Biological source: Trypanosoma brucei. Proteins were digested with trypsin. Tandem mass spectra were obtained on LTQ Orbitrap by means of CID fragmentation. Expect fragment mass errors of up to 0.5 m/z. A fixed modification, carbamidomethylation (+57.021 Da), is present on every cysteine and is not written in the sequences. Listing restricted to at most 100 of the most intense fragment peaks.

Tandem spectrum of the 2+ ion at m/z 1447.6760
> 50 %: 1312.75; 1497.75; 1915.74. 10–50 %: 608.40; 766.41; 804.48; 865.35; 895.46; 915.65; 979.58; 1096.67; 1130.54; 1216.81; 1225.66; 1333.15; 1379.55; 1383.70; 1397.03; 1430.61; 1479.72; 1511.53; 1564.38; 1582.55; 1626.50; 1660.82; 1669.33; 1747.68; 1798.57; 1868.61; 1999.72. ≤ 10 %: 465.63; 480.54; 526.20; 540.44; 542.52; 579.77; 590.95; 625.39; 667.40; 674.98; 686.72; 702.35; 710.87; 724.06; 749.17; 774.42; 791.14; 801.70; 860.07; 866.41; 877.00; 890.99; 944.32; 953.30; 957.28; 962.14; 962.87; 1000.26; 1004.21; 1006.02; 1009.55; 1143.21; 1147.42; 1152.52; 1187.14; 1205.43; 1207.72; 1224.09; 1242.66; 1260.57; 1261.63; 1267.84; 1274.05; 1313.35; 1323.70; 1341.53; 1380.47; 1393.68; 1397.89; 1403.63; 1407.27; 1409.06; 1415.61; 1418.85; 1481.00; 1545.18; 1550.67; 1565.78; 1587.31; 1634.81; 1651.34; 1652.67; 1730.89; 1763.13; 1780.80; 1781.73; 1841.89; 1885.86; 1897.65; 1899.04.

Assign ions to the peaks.
608.40 → y5
895.46 → y8
1009.55 → y9
1096.67 → y10
1225.66 → y11
1312.75 → y12
1383.70 → y13
1497.75 → y14
1660.82 → y15
1747.68 → y16
1915.74 → y18
766.41 → b6
865.35 → b7
979.58 → b8
1147.42 → b10
1511.53 → b13
1582.55 → b14
1885.86 → b17
1999.72 → b18
1207.72 → y11-18
1479.72 → y14-18
1730.89 → y16-17
1899.04 → y18-17
1130.54 → b10-17
1216.81 → b11-18
1379.55 → b12-18
1565.78 → b14-17
1652.67 → b15-17
1780.80 → b16-18
866.41 → b7 isotope
1380.47 → b12-18 isotope

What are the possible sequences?
VLM(ox)FVCVNPASYNASESNSSLQFASR 99%

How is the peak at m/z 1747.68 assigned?
The ion at m/z 1747.68 is y16, corresponding to the last 16 residues (SYNASESNSSLQFASR), charge 1+.

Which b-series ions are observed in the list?
b6, b7, b8, b10, b13, b14, b17 and b18.

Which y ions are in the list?
y5, y8, y9, y10, y11, y12, y13, y14, y15, y16 and y18.

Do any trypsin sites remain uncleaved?
The peptide contains none.